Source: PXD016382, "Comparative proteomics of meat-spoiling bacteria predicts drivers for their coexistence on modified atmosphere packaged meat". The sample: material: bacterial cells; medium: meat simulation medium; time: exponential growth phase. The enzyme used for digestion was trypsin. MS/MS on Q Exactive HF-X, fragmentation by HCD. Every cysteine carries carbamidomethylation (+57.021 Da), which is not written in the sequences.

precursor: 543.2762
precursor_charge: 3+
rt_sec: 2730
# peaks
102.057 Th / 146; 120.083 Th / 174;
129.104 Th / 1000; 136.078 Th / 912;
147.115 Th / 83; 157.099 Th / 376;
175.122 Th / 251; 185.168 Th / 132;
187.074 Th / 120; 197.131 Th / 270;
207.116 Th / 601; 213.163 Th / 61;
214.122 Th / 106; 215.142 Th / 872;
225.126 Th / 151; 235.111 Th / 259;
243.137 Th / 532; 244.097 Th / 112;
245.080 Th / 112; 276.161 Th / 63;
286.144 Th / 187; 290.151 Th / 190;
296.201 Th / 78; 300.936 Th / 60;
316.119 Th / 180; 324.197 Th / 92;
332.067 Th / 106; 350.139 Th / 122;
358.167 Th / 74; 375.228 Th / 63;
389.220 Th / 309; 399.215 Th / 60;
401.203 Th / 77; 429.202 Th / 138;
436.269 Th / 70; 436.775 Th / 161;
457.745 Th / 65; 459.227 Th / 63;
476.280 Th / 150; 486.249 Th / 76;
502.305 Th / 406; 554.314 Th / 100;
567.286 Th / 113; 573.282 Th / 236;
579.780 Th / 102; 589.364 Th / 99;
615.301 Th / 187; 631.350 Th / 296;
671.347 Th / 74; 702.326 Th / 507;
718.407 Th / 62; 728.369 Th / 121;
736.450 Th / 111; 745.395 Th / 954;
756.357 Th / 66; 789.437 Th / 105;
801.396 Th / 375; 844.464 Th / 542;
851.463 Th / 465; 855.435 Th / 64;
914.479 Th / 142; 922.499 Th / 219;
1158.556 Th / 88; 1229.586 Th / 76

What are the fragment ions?
ion	m/z
immonium E	102.057
a2	129.104
b2	157.099
y1	175.122
y4-NH3 2+	235.111
b3	286.144
int ADE	316.119
int DEL	358.167
y3	399.215
y7 2+	401.203
int EIAD	429.202
y8 2+	457.745
y4	486.249
b6-H2O	567.286
y5	573.282
y10 2+	579.780
y11 2+	615.301
y6	702.326
y7	801.396
y8	914.479
y10	1158.556

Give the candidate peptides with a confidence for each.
{"GVEIADELVESSHSR": "99%"}
Likely interfering peptide: ELVNELVDR [z=2] - b2 243.137, y2 290.151, y3 389.220, y4 502.305, y5 631.350, y6 745.395, y7 844.464